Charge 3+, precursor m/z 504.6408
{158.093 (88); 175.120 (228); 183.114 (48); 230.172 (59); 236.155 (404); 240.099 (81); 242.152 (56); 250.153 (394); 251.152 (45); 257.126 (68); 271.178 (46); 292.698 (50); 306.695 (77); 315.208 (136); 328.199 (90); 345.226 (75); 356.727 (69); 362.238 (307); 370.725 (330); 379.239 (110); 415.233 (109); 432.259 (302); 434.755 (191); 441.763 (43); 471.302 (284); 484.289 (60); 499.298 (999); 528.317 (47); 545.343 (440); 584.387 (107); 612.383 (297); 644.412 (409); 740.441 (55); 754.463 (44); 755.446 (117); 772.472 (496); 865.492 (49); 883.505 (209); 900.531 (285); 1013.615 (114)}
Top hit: [+304.2071]-GHLQQVLSGLR 0.99
Modified residues: a TMTpro tag on the N-terminus | Calculated mass: 1510.8905 Da | Share of listed intensity explained: 86% | Bonds covered: 9 of 10 | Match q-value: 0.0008 | Taxon: Mus musculus
Fragment annotation: y1 175.120 | y3 345.226 | y4 432.259 | y5 545.343 | y6 644.412 | y7 772.472 | y8 900.531 | y9 1013.615 | b1 362.238 | b2 499.298 | b2 2+ 250.153 | b3 612.383 | b3 2+ 306.695 | b4 740.441 | b4 2+ 370.725 | b5 2+ 434.755 | b6 2+ 484.289 | y1-NH3 158.093 | y2-NH3 271.178 | y3-NH3 328.199 | y4-NH3 415.233 | y5-NH3 528.317 | y7-H2O 754.463 | y7-NH3 755.446 | y8-NH3 883.505 | y8-H2O 2+ 441.763 | a2 471.302 | a3 584.387 | internal-LQ 242.152 | internal-HL 251.152 | internal-QQ 257.126

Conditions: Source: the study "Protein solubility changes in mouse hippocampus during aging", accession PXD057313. The sample analysed here came from Mus musculus. Sample details: run type: fraction series; material: hippocampus; fraction: 15. Proteolysis was carried out with trypsin. MS/MS on Orbitrap Exploris 480, fragmentation by HCD.